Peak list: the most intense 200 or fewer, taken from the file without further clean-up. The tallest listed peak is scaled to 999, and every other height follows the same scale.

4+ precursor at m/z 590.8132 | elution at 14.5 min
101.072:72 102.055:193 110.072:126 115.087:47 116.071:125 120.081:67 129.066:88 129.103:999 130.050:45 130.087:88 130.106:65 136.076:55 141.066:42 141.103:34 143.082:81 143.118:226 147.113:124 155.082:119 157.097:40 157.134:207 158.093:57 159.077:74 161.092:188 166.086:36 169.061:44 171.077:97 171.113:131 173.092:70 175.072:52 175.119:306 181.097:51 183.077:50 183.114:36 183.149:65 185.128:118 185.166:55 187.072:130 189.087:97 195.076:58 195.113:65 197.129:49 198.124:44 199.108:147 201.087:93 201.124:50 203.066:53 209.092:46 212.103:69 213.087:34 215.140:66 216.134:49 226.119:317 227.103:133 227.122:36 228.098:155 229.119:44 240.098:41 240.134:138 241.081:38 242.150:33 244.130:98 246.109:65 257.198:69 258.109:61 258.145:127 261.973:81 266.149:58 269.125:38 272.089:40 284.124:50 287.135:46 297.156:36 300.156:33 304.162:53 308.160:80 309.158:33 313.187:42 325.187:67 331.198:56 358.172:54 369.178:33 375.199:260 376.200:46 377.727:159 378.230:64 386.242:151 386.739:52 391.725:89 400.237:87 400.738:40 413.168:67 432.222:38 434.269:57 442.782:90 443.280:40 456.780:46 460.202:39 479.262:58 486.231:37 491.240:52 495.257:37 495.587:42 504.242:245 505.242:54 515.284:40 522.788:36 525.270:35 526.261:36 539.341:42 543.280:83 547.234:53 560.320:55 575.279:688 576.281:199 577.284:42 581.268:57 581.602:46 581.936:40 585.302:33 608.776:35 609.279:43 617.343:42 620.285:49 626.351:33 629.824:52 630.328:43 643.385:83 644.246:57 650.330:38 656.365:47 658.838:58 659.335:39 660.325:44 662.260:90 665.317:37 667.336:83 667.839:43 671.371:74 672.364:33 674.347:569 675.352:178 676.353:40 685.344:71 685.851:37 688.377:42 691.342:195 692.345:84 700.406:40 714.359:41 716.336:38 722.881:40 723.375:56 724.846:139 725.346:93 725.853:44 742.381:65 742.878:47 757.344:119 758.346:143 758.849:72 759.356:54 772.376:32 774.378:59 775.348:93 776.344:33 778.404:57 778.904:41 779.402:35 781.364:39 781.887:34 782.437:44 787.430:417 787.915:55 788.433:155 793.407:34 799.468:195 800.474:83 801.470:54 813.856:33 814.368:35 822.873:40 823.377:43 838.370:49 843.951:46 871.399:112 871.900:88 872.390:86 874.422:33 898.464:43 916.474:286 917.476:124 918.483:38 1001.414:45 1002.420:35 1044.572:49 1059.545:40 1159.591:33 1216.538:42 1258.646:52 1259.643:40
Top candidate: KKKEEGVIDSSDKEIVAEAER
Estimated confidence: confident, 99%
Formula: C99H170N28O38 | Monoisotopic mass: 2359.2231 Da | Mass error: +0.3 ppm | Bonds covered: 15 of 20 | Protein: Eukaryotic translation initiation factor 5 (EIF5, P55010) | Protein positions: 249-269 | Measured neutral mass: 2359.224 Da
Annotation: 129.103 b2(2+) | 575.279 y5 | 674.347 y6 | 787.430 y7 | 175.119 y1 | 916.474 y8 | 375.199 y3 | 504.242 y4 | 576.281 y5 iso1 | 799.468 b7 | 102.055 immonium E | 675.352 y6 iso1 | 788.433 y7 iso1 | 386.242 int. KKE | 724.846 y13(2+) | 917.476 y8 iso1 | 725.346 y13(2+) iso1 | 391.725 b7-NH3(2+) | 400.237 b7(2+) | 667.336 y12(2+) | 800.474 b7 iso1 | 257.198 b2 | 658.838 b12(2+) | 778.404 b14-H2O(2+) | 158.093 y1-NH3 | 505.242 y4 iso1 | 801.470 b7 iso2 | 358.172 y3-NH3 | 304.162 y2 | 1044.572 y9 | 843.951 b15(2+) | 287.135 y2-NH3 | 456.780 b8(2+) | 376.200 y3 iso1 | 782.437 b7-NH3 | 725.853 y13(2+) iso2 | 667.839 y12(2+) iso1 | 898.464 y8-H2O | 313.187 b5-H2O(2+) | 577.284 y5 iso2 | 778.904 b14-H2O(2+) iso1 | 515.284 int. KKEE | 722.881 b13(2+) | 700.406 b6 | 676.353 y6 iso2 | 400.738 b7(2+) iso1 | 659.335 b12(2+) iso1 | 460.202 int. SDKE | 716.336 y13-NH3(2+) | 650.330 b12-NH3(2+) | 918.483 y8 iso2 | 486.231 y4-H2O | 522.788 y9(2+) | 525.270 b14(3+) | 779.402 b14-H2O(2+) iso2 | 626.351 b5-NH3 | 300.156 int. VAE | 1159.591 y10
Further peaks fit a co-eluting peptide: AITPQAQEELQKQER (3+, m/z 590.31): 185.128 b2 | 432.222 y3 | 560.320 y4 | 688.377 y5 | 1059.545 y8 | 1258.646 y10

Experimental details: Taxonomy: Homo sapiens. The sample: strain: HUVEC (primary human umbilical vein endothelial cells); material: endothelial cells; extract: cytoplasmic protein fraction; treatment: untreated control; method: Q Exactive, data-dependent acquisition, label-free. Digest: trypsin. Spectra were acquired by HCD fragmentation.